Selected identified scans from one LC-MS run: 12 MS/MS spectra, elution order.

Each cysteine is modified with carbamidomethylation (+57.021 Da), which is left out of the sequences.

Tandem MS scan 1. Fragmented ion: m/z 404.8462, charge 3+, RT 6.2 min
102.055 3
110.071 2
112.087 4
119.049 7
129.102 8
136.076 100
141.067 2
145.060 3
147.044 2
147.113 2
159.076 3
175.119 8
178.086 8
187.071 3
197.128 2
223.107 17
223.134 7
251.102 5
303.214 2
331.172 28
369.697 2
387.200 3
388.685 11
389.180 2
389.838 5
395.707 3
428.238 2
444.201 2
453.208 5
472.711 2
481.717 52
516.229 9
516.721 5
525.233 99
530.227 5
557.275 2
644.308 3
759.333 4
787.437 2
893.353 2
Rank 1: YSGEDSENRR, probability 99%
Formula: C47H73N17O21; Theoretical neutral mass: 1211.5167 Da; Protein match: Uncharacterized protein (AXG93_1998s1250, A0A176VPV7); Residues whose order the peaks leave open: S6-E7, N8-R9
Fragment ions:
ion	m/z
imm E	102.06
imm R-NH3	112.09
imm Y	136.08
SG internal	145.06
GE-CO internal	159.08
y_1+	175.12
GE internal	187.07
a_2+	223.11
y_3++	223.13
b_2+	251.10
y_5++	331.17
y_6++	388.69
y_3-NH3+	428.24
y_7-H2O++	444.20
y_7++	453.21
y_8-H2O++	472.71
y_8++	481.72
y_9-H2O++	516.23
y_9-NH3++	516.72
y_9++	525.23
y_4-NH3+	557.28
y_5-NH3+	644.31
y_6-NH3+	759.33

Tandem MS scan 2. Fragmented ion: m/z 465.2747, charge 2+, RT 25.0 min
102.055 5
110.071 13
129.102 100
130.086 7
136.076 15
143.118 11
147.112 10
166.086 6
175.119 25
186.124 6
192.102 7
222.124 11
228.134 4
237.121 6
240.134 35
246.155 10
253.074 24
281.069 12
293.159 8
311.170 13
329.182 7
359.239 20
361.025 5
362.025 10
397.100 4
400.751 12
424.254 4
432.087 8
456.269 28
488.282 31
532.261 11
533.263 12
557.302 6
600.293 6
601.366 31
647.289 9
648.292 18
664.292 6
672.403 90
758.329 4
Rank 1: EKALEIAR, probability 99%
Formula: C40H72N12O13; Theoretical neutral mass: 928.5342 Da; Protein match: Glutamate decarboxylase (Mp_5g24130, A0AAF6BLQ4); Residues whose order the peaks leave open: none
Fragment ions:
ion	m/z
a_1+	102.06
y_1+	175.12
b_2-H2O+	240.13
y_2+	246.16
b_3-H2O+	311.17
b_3+	329.18
y_3+	359.24
y_7++	400.75
b_4-H2O+	424.25
parent-H2O++	456.27
y_4+	488.28
y_5+	601.37
y_6+	672.40

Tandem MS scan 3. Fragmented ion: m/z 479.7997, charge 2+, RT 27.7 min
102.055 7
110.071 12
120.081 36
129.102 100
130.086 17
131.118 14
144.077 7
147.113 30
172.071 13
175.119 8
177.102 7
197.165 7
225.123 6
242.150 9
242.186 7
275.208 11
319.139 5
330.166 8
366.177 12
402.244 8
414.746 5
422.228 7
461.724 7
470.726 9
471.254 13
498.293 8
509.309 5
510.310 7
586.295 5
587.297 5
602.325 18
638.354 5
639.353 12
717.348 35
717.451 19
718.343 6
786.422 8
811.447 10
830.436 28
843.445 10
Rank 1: LQSELLKK, probability 90%
Formula: C43H79N11O13; Theoretical neutral mass: 957.5859 Da; Residues whose order the peaks leave open: L1-Q2, S3-L6
Fragment ions:
ion	m/z
imm E	102.06
y_1-H2O+	129.10
y_1-NH3+	130.09
y_1+	147.11
b_2-NH3+	225.12
b_2+	242.15
y_2+	275.21
y_7-NH3++	414.75
y_6+	717.45
Probably mixed in: KLDAEGLGR (2+), giving y_1+ 175.12, b_2+ 242.19, y_4+ 402.24, y_6+ 602.33, y_7+ 717.35, y_8+ 830.44

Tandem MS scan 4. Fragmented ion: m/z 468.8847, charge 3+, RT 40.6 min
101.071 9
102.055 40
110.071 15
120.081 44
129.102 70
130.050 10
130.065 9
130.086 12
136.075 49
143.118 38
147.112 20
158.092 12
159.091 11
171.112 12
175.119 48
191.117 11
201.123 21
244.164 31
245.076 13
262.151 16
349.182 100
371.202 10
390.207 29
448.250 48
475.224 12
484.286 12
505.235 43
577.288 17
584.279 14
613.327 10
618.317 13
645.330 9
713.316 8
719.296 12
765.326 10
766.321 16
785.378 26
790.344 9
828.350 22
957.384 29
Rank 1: KGPWDEDEVSSR, probability 99%
Formula: C59H89N17O23; Theoretical neutral mass: 1403.6317 Da; Residues whose order the peaks leave open: K1-D5
Fragment ions:
ion	m/z
imm E	102.06
y_1-NH3+	158.09
imm W	159.09
y_1+	175.12
y_2+	262.15
y_3+	349.18
y_4+	448.25
y_5+	577.29
b_5+	584.28
b_6+	713.32
b_7+	828.35
b_8+	957.38

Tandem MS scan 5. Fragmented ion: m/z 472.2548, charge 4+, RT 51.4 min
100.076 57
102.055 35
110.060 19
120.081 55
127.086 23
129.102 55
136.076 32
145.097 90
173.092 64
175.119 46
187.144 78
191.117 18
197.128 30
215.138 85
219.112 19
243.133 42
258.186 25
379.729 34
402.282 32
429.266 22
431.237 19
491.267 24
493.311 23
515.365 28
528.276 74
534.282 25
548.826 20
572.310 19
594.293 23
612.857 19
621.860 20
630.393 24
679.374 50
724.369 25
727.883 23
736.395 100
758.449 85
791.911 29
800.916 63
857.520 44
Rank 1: ATLENDEQKVGADIVKR, probability 99%
Formula: C79H136N24O29; Theoretical neutral mass: 1884.9905 Da; Protein match: RuBisCO large subunit-binding protein subunit beta, chloroplastic (AXG93_3040s1370, A0A176VZV5); Residues whose order the peaks leave open: A1-T2, E7-Q8, G11-A12, V15-K16
Fragment ions:
ion	m/z
imm E	102.06
a_2+	145.10
b_2+	173.09
y_1+	175.12
TL-CO internal	187.14
TL-H2O internal	197.13
TL internal	215.14
LE internal	243.13
y_4++	258.19
y_7++	379.73
y_3+	402.28
y_8++	429.27
y_13+++	491.27
y_9++	493.31
y_4+	515.37
y_14+++	534.28
y_10-NH3++	548.83
y_11-H2O++	612.86
y_11++	621.86
y_5+	630.39
y_12++	679.37
y_13-NH3++	727.88
y_13++	736.40
y_7+	758.45
y_14-H2O++	791.91
y_14++	800.92
y_8+	857.52

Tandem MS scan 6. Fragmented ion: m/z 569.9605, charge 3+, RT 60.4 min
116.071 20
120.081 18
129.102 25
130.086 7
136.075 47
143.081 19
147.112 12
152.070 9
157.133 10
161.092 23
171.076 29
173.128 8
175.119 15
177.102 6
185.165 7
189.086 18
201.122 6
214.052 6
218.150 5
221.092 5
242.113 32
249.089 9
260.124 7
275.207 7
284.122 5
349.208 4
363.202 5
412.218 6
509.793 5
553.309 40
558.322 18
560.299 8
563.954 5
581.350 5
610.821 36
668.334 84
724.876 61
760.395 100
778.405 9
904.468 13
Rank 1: STALDDSYASVGPIRR, probability 90%
Formula: C72H118N22O26; Theoretical neutral mass: 1706.8588 Da; Residues whose order the peaks leave open: S1-T2, Y8-R15
Fragment ions:
ion	m/z
imm Y	136.08
a_2+	161.09
b_2-H2O+	171.08
y_1+	175.12
b_2+	189.09
b_3-H2O+	242.11
b_3+	260.12
y_9++	509.79
y_10++	553.31
parent-H2O+++	563.95
y_5-NH3+	581.35
y_11++	610.82
y_12++	668.33
y_13++	724.88
y_14++	760.40

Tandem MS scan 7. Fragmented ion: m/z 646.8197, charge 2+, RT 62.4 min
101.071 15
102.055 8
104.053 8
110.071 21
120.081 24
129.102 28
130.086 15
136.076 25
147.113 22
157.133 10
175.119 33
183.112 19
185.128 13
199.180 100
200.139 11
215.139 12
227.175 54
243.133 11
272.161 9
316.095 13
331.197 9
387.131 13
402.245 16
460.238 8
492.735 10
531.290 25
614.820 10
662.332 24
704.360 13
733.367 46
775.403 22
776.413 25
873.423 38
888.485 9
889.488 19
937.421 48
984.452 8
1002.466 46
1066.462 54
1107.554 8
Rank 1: LLEGM[+15.9949]AMENLR, probability 99%
Formula: C53H93N15O18S2; Theoretical neutral mass: 1291.6264 Da; Protein match: N-acyl-aliphatic-L-amino acid amidohydrolase (AXG93_2175s1230, A0A176W631); Residues whose order the peaks leave open: G4-M5, N9-L10
Fragment ions:
ion	m/z
imm E	102.06
imm M	104.05
y_1+	175.12
a_2+	199.18
LE-CO internal	215.14
b_2+	227.18
LE internal	243.13
y_3+	402.25
y_4+	531.29
parent-CH4SO++	614.82
y_5+	662.33
y_6+	733.37
y_8-CH4SO+	873.42
y_8+	937.42
y_9-CH4SO+	1002.47
y_9+	1066.46

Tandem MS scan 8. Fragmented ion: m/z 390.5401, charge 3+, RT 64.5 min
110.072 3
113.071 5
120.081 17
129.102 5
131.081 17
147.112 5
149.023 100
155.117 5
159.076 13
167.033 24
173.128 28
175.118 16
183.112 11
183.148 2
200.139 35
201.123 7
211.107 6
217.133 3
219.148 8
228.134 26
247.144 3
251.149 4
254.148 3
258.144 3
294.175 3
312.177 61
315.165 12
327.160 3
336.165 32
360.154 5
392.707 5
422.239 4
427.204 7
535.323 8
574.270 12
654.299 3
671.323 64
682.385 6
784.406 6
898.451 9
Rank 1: ASINLPFDHR, probability 99%
Formula: C52H80N16O15; Theoretical neutral mass: 1168.5989 Da; Protein match: Translocon-associated protein subunit alpha (AXG93_2752s2200, A0A176VUV7); Residues whose order the peaks leave open: A1-S2
Fragment ions:
ion	m/z
imm H	110.07
imm F	120.08
a_2+	131.08
b_2+	159.08
SI-CO internal	173.13
y_1+	175.12
SI-H2O internal	183.11
IN-CO internal	200.14
SI internal	201.12
IN internal	228.13
b_3-H2O+	254.15
y_2+	312.18
SIN internal	315.17
y_5-H2O++	327.16
y_5++	336.17
PFD internal	360.15
y_6++	392.71
y_3+	427.20
y_4+	574.27
y_5-NH3+	654.30
y_5+	671.32
y_6+	784.41
y_7+	898.45

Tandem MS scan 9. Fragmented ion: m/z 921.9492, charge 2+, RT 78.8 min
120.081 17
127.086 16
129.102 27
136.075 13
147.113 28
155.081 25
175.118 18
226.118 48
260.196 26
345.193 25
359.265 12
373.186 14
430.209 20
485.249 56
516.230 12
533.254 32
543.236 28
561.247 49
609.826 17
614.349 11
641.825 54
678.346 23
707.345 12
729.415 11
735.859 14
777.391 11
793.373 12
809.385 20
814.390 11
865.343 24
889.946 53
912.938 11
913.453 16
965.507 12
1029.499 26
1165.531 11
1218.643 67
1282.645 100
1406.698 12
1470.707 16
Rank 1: GPAFGMPGVHVDGM[+15.9949]DVLK, probability 99%
Formula: C81H127N21O24S2; Theoretical neutral mass: 1841.8804 Da; Protein match: Pyruvate dehydrogenase E1 component subunit alpha (AXG93_1052s1020, A0A176VU04); Residues whose order the peaks leave open: G1-P2, P7-V9, H10-V11, G13-D15
Fragment ions:
ion	m/z
imm F	120.08
a_2+	127.09
y_1-H2O+	129.10
y_1+	147.11
b_2+	155.08
b_3+	226.12
y_2+	260.20
a_4+	345.19
y_3+	359.27
b_4+	373.19
b_5+	430.21
a_6+	533.25
b_6-H2O+	543.24
b_6+	561.25
y_12-CH4SO++	609.83
y_6-CH4SO+	614.35
y_12++	641.83
y_6+	678.35
y_13++	707.35
y_14++	735.86
y_15-CH4SO++	777.39
y_7+	793.37
y_15++	809.39
b_9+	814.39
parent-CH4SO++	889.95
parent-H2O++	912.94
y_9-CH4SO+	965.51
y_9+	1029.50
y_12-CH4SO+	1218.64
y_12+	1282.65
y_14-CH4SO+	1406.70
y_14+	1470.71

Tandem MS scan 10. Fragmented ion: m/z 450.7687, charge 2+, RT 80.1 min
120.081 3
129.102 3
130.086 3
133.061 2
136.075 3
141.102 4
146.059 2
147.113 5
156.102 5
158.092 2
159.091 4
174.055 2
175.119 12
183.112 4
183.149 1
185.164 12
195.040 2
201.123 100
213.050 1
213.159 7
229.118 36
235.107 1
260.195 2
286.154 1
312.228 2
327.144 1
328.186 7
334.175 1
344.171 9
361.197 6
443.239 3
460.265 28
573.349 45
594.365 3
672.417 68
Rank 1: DIVIVWR, probability 99%
Formula: C43H69N11O10; Theoretical neutral mass: 899.5229 Da; Protein match: Fungal lipase-type domain-containing protein (AXG93_2507s1080, A0A176W815); Residues whose order the peaks leave open: D1-I2
Fragment ions:
ion	m/z
y_1-NH3+	158.09
imm W	159.09
y_1+	175.12
IV-CO internal	185.16
a_2+	201.12
IV internal	213.16
b_2+	229.12
VW internal	286.15
VIV internal	312.23
b_3+	328.19
y_2-NH3+	344.17
y_2+	361.20
y_3-NH3+	443.24
y_3+	460.27
y_4+	573.35
y_5+	672.42

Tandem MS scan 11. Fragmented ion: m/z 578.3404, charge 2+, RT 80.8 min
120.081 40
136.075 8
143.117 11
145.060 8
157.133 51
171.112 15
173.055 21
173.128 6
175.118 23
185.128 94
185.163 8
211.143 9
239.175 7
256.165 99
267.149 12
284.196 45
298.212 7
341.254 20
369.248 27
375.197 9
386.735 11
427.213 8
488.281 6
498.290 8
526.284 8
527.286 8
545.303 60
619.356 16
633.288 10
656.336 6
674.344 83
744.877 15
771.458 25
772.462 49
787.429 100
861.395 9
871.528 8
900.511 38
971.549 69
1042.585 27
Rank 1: IAALLEGLAER, probability 99%
Formula: C51H90N14O16; Theoretical neutral mass: 1154.6659 Da; Residues whose order the peaks leave open: A9-E10
Fragment ions:
ion	m/z
GL-CO internal	143.12
a_2+	157.13
GL internal	171.11
y_1+	175.12
b_2+	185.13
b_3+	256.17
ALL internal	298.21
a_4+	341.25
b_4+	369.25
y_3+	375.20
y_4+	488.28
y_5+	545.30
y_6-H2O+	656.34
y_6+	674.34
y_7+	787.43
y_8+	900.51
y_9+	971.55
y_10+	1042.59

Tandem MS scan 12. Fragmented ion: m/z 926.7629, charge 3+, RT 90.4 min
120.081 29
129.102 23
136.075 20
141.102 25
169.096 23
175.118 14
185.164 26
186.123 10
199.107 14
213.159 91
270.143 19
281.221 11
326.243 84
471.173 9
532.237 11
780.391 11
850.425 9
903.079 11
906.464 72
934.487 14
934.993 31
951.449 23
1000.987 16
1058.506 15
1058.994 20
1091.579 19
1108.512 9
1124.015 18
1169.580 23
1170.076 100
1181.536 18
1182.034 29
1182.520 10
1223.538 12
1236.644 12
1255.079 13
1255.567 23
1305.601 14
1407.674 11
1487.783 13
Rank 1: APTFDMDVSDFFDAQGKPISYEAAR, probability 90%
Formula: C124H180N30O41S; Theoretical neutral mass: 2777.2643 Da; Residues whose order the peaks leave open: S9-D10, F11-Q15, G16-K17, P18-A24
Fragment ions:
ion	m/z
imm F	120.08
imm Y	136.08
a_2+	141.10
b_2+	169.10
y_1+	175.12
b_3+	270.14
b_5+	532.24
y_15++	850.43
y_24+++	903.08
y_8+	906.46
y_17++	951.45
y_18++	1000.99
y_19++	1058.51
y_10+	1091.58
y_20++	1124.02
y_21++	1181.54
y_21++ isotope	1182.03
y_22++	1255.08
y_23++	1305.60

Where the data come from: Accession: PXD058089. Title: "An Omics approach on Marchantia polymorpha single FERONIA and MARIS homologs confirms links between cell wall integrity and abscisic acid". Sample from Marchantia polymorpha. Conditions of this sample: run type: fraction series; material: thallus with rhizoids; pooled conditions: Tak-1, Tak-2, Mpfer-1, Mpmri-1; extract: strong cation exchange fractionation; fraction: SCX fraction 8. Peptides were produced with trypsin as the protease. Spectra were acquired by HCD fragmentation; the instrument was Q Exactive Plus.